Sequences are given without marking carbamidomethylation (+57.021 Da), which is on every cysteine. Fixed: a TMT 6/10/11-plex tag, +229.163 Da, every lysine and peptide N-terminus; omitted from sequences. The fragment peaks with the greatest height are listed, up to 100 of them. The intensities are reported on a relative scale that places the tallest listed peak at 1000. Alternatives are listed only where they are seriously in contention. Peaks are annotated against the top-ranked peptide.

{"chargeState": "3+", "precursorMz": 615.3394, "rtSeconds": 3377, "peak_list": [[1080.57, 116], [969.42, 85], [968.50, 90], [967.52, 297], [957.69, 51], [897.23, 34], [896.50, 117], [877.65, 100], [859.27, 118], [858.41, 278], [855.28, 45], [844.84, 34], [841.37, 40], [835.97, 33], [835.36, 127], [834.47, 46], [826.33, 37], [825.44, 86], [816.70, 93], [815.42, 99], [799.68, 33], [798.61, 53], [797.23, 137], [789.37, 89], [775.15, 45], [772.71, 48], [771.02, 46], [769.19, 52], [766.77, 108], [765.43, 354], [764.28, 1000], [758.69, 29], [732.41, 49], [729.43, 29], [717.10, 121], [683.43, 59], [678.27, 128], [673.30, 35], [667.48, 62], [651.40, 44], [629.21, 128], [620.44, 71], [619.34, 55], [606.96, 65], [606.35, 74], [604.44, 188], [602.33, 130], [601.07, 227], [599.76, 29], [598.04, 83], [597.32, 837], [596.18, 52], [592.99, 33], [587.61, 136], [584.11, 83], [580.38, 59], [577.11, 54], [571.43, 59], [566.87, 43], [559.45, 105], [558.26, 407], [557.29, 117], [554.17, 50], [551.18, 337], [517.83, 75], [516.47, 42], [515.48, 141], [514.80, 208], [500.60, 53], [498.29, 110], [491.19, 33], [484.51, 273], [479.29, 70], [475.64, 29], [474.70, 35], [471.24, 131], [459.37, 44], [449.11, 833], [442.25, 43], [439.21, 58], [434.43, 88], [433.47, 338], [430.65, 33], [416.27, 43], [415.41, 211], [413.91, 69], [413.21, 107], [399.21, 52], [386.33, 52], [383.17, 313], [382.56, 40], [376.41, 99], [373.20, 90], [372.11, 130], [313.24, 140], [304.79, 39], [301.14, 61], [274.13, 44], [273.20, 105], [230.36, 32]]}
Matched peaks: 383.17 y6^2, 439.21 y7^2, 474.70 y8^2, 484.51 b7^2, 584.11 y10^2, 678.27 b4, 764.28 y6, 765.43 y6+i, 766.77 b12^2, 825.44 b5, 826.33 b5+i, 835.36 b13^2, 896.50 b6, 967.52 b7, 968.50 b7+i, 1080.57 b8
Peptide matches:
- EYVGFAALPNQLHR (confidence 0.90)
Modifications: only the fixed ones; Monoisotopic mass: 1842.9944 Da; Mass error: +1.1 ppm; Bonds covered: 7 of 13

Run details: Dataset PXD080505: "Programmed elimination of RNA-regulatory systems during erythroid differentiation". Organisms in this study: Homo sapiens and Mus musculus. Sample conditions: material: sorted blood reticulocytes; method: TMT multiplexed, SPS-MS3 with FAIMS; fraction: BPRP fraction 09. Digestion: trypsin. Fragmentation type: CID. Fragments were measured at unit resolution, so match them within 0.5 m/z.